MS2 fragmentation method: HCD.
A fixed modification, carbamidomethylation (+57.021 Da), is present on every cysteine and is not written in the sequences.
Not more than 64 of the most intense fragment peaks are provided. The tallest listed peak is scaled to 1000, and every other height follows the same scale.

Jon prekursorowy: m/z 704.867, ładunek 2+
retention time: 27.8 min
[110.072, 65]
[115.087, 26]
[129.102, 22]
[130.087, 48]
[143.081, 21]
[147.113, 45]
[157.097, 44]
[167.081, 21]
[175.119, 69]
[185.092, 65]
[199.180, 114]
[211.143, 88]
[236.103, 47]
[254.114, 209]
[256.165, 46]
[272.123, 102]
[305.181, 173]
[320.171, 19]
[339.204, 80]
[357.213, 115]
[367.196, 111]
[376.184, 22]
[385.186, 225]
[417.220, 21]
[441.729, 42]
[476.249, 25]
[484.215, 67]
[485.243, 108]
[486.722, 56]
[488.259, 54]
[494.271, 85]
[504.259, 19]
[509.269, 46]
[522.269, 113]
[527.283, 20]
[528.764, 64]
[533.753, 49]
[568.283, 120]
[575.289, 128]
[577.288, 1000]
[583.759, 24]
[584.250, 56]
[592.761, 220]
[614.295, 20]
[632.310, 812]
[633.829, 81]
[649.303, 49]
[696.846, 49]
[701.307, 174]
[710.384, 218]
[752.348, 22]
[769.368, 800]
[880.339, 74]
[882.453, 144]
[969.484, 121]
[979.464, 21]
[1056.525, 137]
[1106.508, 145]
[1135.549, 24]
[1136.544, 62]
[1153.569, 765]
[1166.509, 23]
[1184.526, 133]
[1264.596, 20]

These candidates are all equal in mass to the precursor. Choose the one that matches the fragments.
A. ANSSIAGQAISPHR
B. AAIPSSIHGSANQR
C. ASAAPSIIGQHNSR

B fits best. b and y ions matched in the spectrum: 1 for A, 19 for B and 2 for C.

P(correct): 99%
Identified fragments:
110.072: imm. H
115.087: a2
143.081: b2
157.097: internal-PS-CO
167.081: internal-PS-H2O
175.119: y1
185.092: internal-PS
211.143: internal-IP
254.114: internal-PSS-H2O
256.165: b3
272.123: internal-PSS
376.184: y7-H2O²⁺
385.186: y7²⁺
417.220: y3
441.729: y8²⁺
485.243: y9²⁺
488.259: y4
509.269: b6-H2O
522.269: internal-PSSIH
527.283: b6
528.764: y10²⁺
568.283: y11-H2O²⁺
575.289: y5
577.288: y11²⁺
614.295: y6-H2O
632.310: y6
633.829: y12²⁺
752.348: y7-NH3
769.368: y7
882.453: y8
969.484: y9
1056.525: y10
1135.549: y11-H2O
1136.544: y11-NH3
1153.569: y11